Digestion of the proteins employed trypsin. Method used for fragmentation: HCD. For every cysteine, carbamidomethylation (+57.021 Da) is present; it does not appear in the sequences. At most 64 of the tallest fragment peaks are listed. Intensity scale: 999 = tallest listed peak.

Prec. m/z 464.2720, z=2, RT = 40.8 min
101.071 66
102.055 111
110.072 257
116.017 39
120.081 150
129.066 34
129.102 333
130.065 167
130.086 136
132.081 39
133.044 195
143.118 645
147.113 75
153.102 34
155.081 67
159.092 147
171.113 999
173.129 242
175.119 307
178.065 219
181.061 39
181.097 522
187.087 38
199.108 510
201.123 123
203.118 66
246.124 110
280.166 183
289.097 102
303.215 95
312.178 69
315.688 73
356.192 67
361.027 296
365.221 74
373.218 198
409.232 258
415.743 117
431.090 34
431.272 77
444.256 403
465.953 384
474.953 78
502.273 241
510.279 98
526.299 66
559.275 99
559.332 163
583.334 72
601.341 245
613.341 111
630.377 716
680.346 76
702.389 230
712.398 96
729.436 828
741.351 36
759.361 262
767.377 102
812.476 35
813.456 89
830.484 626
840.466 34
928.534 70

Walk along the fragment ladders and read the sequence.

Precursor m/z 464.2720 at 2+ works out to 926.529 Da neutral mass.

The y series goes from the C-terminus, and its starting value is water plus a proton (19.018):
y1 147.113: +128.095 = K
y2 303.215: +156.102 = R
y3 431.272: +128.057 = Q
y4 559.332: +128.060 = Q
y6 729.436: +170.104 = a gap that fits A + V, or G + L/I (order open)
y7 830.484: +101.048 = T
The whole peptide (MH+) lies 97.05 above the last y ion, matching P

Partial sequence: PT<gap 170.104>QQRK.

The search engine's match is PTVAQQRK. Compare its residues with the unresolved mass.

170.104: VA, 170.106 by calculation
Calculated mass 926.530 Da; observed 926.529 Da.

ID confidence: 0.99
Labelled peaks:
m/z 147.113: y1
m/z 303.215: y2
m/z 431.272: y3
m/z 559.332: y4
m/z 280.166: y4++
m/z 315.688: y5++
m/z 729.436: y6
m/z 365.221: y6++
m/z 830.484: y7
m/z 415.743: y7++
m/z 199.108: b2
m/z 129.102: y1-H2O
m/z 130.086: y1-NH3
m/z 613.341: y5-NH3
m/z 812.476: y7-H2O
m/z 813.456: y7-NH3
m/z 181.097: b2-H2O
m/z 171.113: a2
m/z 173.129: int. TV-CO
m/z 201.123: int. TV
m/z 101.071: immonium Q